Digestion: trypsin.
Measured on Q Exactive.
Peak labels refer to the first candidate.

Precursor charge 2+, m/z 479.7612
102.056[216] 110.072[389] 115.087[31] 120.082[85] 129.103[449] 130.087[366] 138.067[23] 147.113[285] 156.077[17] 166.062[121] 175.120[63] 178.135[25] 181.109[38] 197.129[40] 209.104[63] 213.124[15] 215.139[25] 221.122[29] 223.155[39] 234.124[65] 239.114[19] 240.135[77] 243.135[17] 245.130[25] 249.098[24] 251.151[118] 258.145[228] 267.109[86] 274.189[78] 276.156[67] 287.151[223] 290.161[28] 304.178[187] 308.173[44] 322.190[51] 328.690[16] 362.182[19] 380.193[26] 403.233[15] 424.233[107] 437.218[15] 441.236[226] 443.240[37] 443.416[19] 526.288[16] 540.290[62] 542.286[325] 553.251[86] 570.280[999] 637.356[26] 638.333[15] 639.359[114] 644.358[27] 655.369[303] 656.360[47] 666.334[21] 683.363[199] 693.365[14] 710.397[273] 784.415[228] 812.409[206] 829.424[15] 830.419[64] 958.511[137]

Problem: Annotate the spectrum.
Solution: 147.113 -> y1 | 276.156 -> y2 | 304.178 -> b2 | 441.236 -> b3 | 570.280 -> b4 | 683.363 -> b5 | 812.409 -> b6 | 129.103 -> y1-H2O | 130.087 -> y1-NH3 | 258.145 -> y2-H2O | 287.151 -> b2-NH3 | 553.251 -> b4-NH3 | 666.334 -> b5-NH3 | 542.286 -> a4 | 655.369 -> a5 | 784.415 -> a6 | 958.511 -> precursor | 215.139 -> internal-EI-CO | 239.114 -> internal-HE-CO | 243.135 -> internal-EI | 249.098 -> internal-HE-H2O | 267.109 -> internal-HE | 362.182 -> internal-HEI-H2O | 380.193 -> internal-HEI | 102.056 -> immonium E | 110.072 -> immonium H | 120.082 -> immonium F

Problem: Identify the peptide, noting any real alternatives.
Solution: FRHEIEK 99%

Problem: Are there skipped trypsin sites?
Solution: No cut occurred after R2, so the count is 1.